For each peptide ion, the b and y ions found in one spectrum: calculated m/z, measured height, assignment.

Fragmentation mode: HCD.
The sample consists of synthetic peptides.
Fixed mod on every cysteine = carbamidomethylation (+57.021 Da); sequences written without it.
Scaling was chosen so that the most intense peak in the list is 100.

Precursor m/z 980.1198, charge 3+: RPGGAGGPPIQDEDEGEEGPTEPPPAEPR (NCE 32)
(763.410,100) = y7,
(382.208,28) = y7^2+,
(272.172,26) = y2,
(666.357,18) = y6,
(860.474,16) = b10,
(1147.574,15) = y11,
(569.304,15) = y5,
(1090.553,14) = y10,
(333.682,13) = y6^2+,
(553.284,12) = b7,
(988.532,10) = b11,
(1103.559,7) = b12,
(254.161,6) = b2,
(1276.617,6) = y12,
(892.452,6) = y8,
(1347.629,6) = b14,
(374.198,5) = b9^2+,
(1476.671,4) = b15,
(1791.778,4) = b18,
(1232.602,4) = b13,
(545.780,4) = y10^2+,
(1662.735,3) = b17,
(831.871,3) = b17^2+,
(439.241,3) = b5,
(285.156,3) = y5^2+,
(993.500,3) = y9,
(650.337,3) = b8,
(1848.799,3) = b19,
(767.350,3) = b16^2+,
(552.283,3) = b12^2+,
(738.839,3) = b15^2+,
(896.393,3) = b18^2+,
(401.214,3) = y3,
(674.318,3) = b14^2+,
(496.263,3) = b6,
(1462.681,2) = y14,
(325.672,2) = b8^2+,
(924.903,2) = b19^2+,
(1533.693,2) = b16,
(472.251,2) = y4,
(494.770,2) = b11^2+,
(175.119,2) = y1,
(747.390,1) = b9,
(616.805,1) = b13^2+,
(430.741,1) = b10^2+,
(574.291,1) = y11^2+,
(1088.475,1) = b22^2+,
(1591.724,1) = y15,
(311.183,1) = b3,
(1193.538,1) = y22^2+,
(1405.659,1) = y13,
(368.204,1) = b4,
(796.365,1) = y15^2+,
(277.146,1) = b7^2+,
(1023.954,1) = b21^2+

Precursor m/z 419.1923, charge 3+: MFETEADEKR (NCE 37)
(175.119,100) = y1,
(618.321,81) = y5,
(432.257,73) = y3,
(303.214,68) = y2,
(848.411,49) = y7,
(547.283,43) = y4,
(747.363,42) = y6,
(309.664,15) = y5^2+,
(977.453,9) = y8,
(216.632,8) = y3^2+,
(424.709,6) = y7^2+,
(274.145,6) = y4^2+,
(279.116,5) = b2

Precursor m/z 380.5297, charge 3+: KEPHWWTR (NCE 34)
(462.246,100) = y3,
(648.325,84) = y4,
(393.196,71) = y5^2+,
(175.119,62) = y1,
(276.167,39) = y2,
(441.722,19) = y6^2+,
(785.384,16) = y5,
(492.257,9) = b4,
(258.145,4) = b2,
(432.711,4) = b6^2+,
(246.632,3) = b4^2+,
(324.666,2) = y4^2+,
(355.198,2) = b3,
(339.672,1) = b5^2+